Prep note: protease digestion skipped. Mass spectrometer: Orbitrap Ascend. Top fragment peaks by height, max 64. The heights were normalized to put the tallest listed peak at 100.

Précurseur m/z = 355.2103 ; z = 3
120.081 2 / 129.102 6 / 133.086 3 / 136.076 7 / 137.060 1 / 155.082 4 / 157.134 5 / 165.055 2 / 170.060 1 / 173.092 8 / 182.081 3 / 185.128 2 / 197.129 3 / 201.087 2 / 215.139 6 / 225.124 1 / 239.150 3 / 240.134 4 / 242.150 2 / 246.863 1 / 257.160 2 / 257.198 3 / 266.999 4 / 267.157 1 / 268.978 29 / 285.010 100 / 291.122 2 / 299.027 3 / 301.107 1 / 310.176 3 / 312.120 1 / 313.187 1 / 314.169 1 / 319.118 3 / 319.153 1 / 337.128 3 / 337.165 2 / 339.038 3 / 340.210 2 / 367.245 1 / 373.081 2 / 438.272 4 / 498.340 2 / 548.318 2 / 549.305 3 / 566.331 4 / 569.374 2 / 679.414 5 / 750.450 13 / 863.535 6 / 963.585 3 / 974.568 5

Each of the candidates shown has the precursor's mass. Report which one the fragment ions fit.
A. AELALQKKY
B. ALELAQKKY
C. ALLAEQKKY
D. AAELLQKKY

Chosen: A (AELALQKKY). Match counts for b and y ions: 10 for A, 7 for B, 5 for C and 6 for D.

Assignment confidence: 0.99
Assignments:
750.450	y6
173.092	a2
136.076	immonium Y
863.535	y7
974.568	y8-H2O
679.414	y5
438.272	y3
566.331	y4
310.176	y2
182.081	y1
549.305	y4-NH3
498.340	LQKK internal
201.087	b2
548.318	y4-H2O
340.210	y5^2
313.187	ALQ internal
314.169	b3